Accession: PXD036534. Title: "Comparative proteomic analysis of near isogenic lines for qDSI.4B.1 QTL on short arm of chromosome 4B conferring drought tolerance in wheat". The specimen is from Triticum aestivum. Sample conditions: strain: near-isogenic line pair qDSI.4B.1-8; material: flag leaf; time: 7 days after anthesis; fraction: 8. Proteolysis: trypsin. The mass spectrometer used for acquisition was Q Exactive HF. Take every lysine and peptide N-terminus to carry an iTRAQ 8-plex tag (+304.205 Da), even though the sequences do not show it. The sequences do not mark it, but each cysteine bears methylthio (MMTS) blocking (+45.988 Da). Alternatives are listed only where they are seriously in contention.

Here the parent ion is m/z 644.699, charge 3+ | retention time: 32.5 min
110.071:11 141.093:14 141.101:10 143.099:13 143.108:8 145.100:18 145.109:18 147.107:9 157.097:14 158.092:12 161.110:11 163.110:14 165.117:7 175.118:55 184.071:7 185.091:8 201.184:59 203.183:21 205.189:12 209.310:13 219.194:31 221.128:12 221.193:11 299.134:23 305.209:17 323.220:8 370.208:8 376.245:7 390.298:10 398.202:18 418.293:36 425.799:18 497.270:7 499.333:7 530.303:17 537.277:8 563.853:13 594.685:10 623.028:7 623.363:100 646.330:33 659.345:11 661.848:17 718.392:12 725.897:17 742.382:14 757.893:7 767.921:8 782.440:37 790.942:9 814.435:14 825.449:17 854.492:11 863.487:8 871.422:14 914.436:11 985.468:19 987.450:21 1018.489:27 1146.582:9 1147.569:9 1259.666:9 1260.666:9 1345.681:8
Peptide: IKFEM[+15.9949]EQNLR (confidence 0.99)
Modifications: oxidation on M5; Elemental formula: C71[13C]14H142N22[15N]2O24S; Calculated mass: 1931.0760 Da; Intensity explained: 37%; Taxon: Homo sapiens; Observed mass: 1931.075 Da; Stretches of unproven order: Q7-L9
Explained peaks: 158.09 -> y1-NH3+ | 175.12 -> y1+ | 305.21 -> whole tag | 390.30 -> a1+ | 418.29 -> b1+ | 425.80 -> b2++ | 499.33 -> b3++ | 530.30 -> y4+ | 563.85 -> b4++ | 623.36 -> parent-CH4SO+++ | 659.35 -> y5+ | 725.90 -> y9-CH4SO++ | 742.38 -> y6-CH4SO+ | 757.89 -> y9++ | 814.44 -> b8-NH3++ | 871.42 -> y7-CH4SO+ | 1018.49 -> y8-CH4SO+